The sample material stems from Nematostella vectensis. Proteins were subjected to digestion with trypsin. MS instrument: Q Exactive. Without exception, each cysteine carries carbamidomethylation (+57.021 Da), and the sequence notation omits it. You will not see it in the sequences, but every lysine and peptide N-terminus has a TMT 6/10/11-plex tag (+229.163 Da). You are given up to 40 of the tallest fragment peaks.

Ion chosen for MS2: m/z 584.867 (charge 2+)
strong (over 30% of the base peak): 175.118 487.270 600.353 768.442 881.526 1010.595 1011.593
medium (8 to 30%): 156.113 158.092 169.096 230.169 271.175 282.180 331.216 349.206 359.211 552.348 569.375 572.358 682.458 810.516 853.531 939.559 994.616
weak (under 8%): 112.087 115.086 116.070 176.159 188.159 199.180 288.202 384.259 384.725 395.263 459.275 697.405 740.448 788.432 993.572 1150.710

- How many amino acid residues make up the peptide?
  Length: 8 residues.

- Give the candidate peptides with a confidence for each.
  * EQLPAILR	99%

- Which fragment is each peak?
  Imm-R-17 = 112.087; y1-17 = 158.092; PA internal = 169.096; y1 = 175.118; cleaved tag = 230.169; y2-17 = 271.175; LPA internal = 282.180; y2 = 288.202; a1 = 331.216; b1 = 359.211; y3-17 = 384.259; LPAI internal = 395.263; a2 = 459.275; b2 = 487.270; y5-17 = 552.348; y5 = 569.375; a3 = 572.358; b3 = 600.353; y6 = 682.458; b4 = 697.405; a5 = 740.448; b5 = 768.442; y7 = 810.516; a6 = 853.531; b6 = 881.526; b7 = 994.616

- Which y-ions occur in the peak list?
  y1, y2, y5, y6 and y7.

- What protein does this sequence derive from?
  Uncharacterized protein (NEMVEDRAFT_v1g370, A7SXE4), residues 238 to 245.